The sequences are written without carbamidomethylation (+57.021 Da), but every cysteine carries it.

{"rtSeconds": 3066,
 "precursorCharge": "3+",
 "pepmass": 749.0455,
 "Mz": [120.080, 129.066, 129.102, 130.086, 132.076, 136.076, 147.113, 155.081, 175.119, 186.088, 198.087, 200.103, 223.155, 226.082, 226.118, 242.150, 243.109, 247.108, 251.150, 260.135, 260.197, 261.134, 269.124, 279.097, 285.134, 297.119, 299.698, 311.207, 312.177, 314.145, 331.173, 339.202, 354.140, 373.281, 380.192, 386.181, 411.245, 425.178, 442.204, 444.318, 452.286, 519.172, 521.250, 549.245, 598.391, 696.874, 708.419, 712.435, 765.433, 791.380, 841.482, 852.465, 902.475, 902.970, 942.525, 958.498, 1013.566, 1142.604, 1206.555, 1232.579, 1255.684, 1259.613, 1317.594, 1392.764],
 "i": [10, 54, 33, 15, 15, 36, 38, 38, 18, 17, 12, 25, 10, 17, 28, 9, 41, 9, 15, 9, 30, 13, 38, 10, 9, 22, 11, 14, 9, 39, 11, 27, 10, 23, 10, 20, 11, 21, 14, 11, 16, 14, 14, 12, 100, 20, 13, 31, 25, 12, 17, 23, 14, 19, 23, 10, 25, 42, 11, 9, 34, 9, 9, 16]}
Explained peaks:
y6 598.391
b2 129.066
y11 1142.604
internal NQ 243.109
b4 314.145
internal PG 155.081
internal NPG 269.124
y1 147.113
Y immonium 136.076
y12 1255.684
y1-H2O 129.102
y7 712.435
y2 260.197
internal PGA 226.118
internal PGAL 339.202
b3 200.103
y10 1013.566
y9 942.525
y3 373.281
b4-NH3 297.119
b5-NH3 425.178
internal TFH 386.181
y13++ 696.874
y16++ M+1 902.970
internal AN 186.088
y8 841.482
internal PGALI 452.286
internal HL 251.150
y1-NH3 130.086
b5 442.204
y16++ 902.475
internal YTFH 549.245
y6++ 299.698
y4 444.318
internal HLE 380.192
internal HL-CO 223.155
F immonium 120.080
internal FH 285.134
internal GAL 242.150
b11 1232.579
Candidates:
  AGANQYTFHLEATENPGALIK	almost certain
PTMs: none; Calculated monoisotopic mass: 2244.1175 Da; Precursor error: -1.3 ppm; Cleavages seen: 16 of 20; Protein: Ribulose-phosphate 3-epimerase (RPE, Q96AT9); Species: Homo sapiens; Order not fixed by the main ion series: A1-G2, Y6-F8, P16-G17

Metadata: Organism(s): Homo sapiens. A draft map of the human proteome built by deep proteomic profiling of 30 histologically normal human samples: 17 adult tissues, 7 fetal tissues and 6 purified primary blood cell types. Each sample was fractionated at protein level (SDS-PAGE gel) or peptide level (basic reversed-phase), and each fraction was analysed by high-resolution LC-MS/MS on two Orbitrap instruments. Experimental condition: clinical group: histologically normal; time: adult; material: monocytes; extract: basic reversed-phase peptide fractionation; method: basic reversed-phase fractionation, LTQ Orbitrap Elite; fraction: 13. Peptides were fragmented with HCD.